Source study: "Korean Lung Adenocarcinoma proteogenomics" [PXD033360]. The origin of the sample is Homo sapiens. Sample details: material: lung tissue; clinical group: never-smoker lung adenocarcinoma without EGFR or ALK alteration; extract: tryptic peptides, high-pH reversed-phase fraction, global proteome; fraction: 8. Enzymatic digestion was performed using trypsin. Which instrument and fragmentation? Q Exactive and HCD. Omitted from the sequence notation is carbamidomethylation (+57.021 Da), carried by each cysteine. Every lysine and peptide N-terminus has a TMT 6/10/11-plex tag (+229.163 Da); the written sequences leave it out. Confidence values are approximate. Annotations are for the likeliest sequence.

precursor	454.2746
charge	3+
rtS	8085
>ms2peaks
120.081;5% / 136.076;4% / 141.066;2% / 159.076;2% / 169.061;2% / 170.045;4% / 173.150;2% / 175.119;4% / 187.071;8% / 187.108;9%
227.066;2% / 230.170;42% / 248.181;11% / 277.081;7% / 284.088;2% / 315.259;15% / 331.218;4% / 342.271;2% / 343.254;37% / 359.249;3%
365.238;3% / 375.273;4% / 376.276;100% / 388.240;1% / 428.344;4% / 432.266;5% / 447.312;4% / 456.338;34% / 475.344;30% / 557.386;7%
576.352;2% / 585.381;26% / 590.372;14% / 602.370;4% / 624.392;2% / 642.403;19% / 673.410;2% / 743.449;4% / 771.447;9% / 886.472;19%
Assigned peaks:
y1+: 376.276
y2+: 475.344
y3+: 590.372
b1+: 343.254
b2+: 456.338
b3+: 585.381
b4+: 642.403
b5+: 771.447
b6+: 886.472
y1-NH3+: 359.249
b4-H2O+: 624.392
a1+: 315.259
a2+: 428.344
a3+: 557.386
a5+: 743.449
int. EG-CO: 159.076
int. EG-H2O: 169.061
int. EG: 187.071
whole tag: 230.170
Hits:
* LLEGEDVK (confidence 0.99)
Modified residues: only the fixed ones
Monoisotopic mass: 1359.8015 Da
Mass error: +0.3 ppm
Matched intensity: 82%
Bonds covered: 7 of 7
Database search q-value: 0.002
Protein: Keratin, type I cytoskeletal 20 (KRT20, P35900)
Organism: Homo sapiens
Precursor neutral mass: 1359.802 Da
Order not fixed by the main ion series: none